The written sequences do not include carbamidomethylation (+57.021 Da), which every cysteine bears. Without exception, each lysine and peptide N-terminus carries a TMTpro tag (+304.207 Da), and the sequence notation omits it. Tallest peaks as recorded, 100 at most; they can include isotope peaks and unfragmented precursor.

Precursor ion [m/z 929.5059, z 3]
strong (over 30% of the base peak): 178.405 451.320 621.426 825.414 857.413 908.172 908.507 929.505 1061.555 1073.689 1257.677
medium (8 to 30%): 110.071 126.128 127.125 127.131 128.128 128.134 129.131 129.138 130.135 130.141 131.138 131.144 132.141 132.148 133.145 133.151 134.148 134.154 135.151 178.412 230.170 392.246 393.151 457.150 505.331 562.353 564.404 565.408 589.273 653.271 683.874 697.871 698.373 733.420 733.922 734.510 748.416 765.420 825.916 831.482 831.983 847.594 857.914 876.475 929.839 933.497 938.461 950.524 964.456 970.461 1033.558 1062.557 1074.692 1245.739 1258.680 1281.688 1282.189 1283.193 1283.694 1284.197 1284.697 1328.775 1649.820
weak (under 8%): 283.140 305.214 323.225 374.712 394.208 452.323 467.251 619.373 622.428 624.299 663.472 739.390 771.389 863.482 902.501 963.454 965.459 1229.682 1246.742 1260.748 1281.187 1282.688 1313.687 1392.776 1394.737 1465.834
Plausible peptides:
- SLGGEQGQPVHM(+15.99)GDPELLGIK | near certain
Backbone bonds with an ion: 17 of 20 | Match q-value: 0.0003 | From protein: D-glutamate cyclase, mitochondrial (DGLUCY, Q7Z3D6) | Residues: 183-203 | Protein's organism: Homo sapiens | Cleavage: one end was not made by the enzyme | Order not fixed by the main ion series: P9-V10, G13-D14, P15-E16
Peaks accounted for:
110.071: imm H
126.128: tag reporter
127.125: tag reporter
127.131: tag reporter
128.128: tag reporter
128.134: tag reporter
129.131: tag reporter
129.138: tag reporter
130.135: tag reporter
130.141: tag reporter
131.138: tag reporter
131.144: tag reporter
132.141: tag reporter
132.148: tag reporter
133.145: tag reporter
133.151: tag reporter
134.148: tag reporter
134.154: tag reporter
135.151: tag reporter
283.140: int. GQP
305.214: whole tag
392.246: b1
451.320: y1
452.323: y1+i
457.150: int. HM(+15.99)GD
505.331: b2
562.353: b3
564.404: y2
565.408: y2+i
619.373: b4
621.426: y3
622.428: y3+i
653.271: int. PVHM(+15.99)GD
697.871: b11(2+)
698.373: b11(2+)+i
733.420: y11-64(2+)
733.922: y11-64(2+)+i
734.510: y4
748.416: b5
765.420: y11(2+)
771.389: b12(2+)
831.482: y13-64(2+)
831.983: y13-64(2+)+i
847.594: y5
857.413: b14(2+)
857.914: b14(2+)+i
863.482: y13(2+)
876.475: b6
908.172: prec-64(3+)
908.507: prec-64(3+)+i
929.505: prec(3+)
929.839: prec(3+)+i
933.497: b7
970.461: b16(2+)
1033.558: a8
1061.555: b8
1062.557: b8+i
1073.689: y7
1074.692: y7+i
1229.682: a10
1245.739: y9
1246.742: y9+i
1257.677: b10
1258.680: b10+i
1328.775: y10-64
1392.776: y10
1394.737: b11
1465.834: y11-64
1649.820: b14-64

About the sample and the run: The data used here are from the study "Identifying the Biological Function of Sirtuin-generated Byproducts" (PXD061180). Species: Homo sapiens. The sample: strain: HCT116; material: cell lysate; extract: soluble fraction after 48-58 °C heat gradient; multiplexed treatments: water control, O-acetyl-ADP-ribose, ADP-ribose, nicotinamide, NAD, AMP (1 mM each). enzyme=trypsin. Spectra were recorded on Orbitrap Fusion Lumos using HCD fragmentation.